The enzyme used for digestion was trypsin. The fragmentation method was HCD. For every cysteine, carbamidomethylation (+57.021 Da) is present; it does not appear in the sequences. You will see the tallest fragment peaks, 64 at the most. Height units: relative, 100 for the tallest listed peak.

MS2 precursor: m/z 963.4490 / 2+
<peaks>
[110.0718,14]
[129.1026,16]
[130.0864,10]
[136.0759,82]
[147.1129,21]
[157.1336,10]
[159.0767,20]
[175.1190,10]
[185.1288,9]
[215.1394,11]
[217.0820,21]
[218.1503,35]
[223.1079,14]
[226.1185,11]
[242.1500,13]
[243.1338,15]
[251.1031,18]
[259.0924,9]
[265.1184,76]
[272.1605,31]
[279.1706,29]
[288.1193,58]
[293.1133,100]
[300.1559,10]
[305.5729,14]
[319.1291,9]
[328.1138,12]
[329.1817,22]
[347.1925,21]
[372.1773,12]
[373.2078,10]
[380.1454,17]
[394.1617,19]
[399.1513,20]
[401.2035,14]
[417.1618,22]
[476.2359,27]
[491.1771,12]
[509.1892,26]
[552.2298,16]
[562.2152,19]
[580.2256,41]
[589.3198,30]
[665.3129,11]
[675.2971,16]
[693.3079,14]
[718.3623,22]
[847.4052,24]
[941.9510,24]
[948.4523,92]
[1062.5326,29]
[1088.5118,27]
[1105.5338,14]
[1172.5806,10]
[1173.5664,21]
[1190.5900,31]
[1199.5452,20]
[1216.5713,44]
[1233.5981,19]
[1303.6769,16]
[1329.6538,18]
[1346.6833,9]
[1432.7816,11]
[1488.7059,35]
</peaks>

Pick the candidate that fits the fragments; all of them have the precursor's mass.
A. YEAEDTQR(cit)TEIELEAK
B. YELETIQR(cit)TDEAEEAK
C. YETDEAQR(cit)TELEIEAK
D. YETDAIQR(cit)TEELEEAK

D, i.e. YETDAIQR(cit)TEELEEAK.

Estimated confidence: 90%
Peak labels:
ion	m/z
y_1 +K	147.11
y_2 +A	218.15
y_3 +E	347.19
y_4 +E	476.24
y_5 +L	589.32
y_6 +E	718.36
y_7 +E	847.41
y_8 +T	948.45
y_9 +R(cit)	1105.53
y_10 +Q	1233.60
y_11 +I	1346.68
b_2 +YE	293.11
b_3 +T	394.16
b_4 +D	509.19
b_5 +A	580.23
b_6 +I	693.31
y_1-H2O	129.10
y_1-NH3	130.09
y_3-H2O	329.18
y_9-NH3	1088.51
y_10-NH3	1216.57
y_11-NH3	1329.65
b_4-H2O	491.18
b_5-H2O	562.22
b_6-H2O	675.30
a_2	265.12
a_5	552.23
a_6	665.31
int. AI-CO	157.13
int. AI	185.13
int. EL-CO	215.14
int. TD	217.08
int. IQ	242.15
int. EL	243.13
int. EE	259.09
int. TDA	288.12
int. DAI	300.16
int. EEL	372.18
int. TDAI	401.20
int. ETDA	417.16
Imm-Y	136.08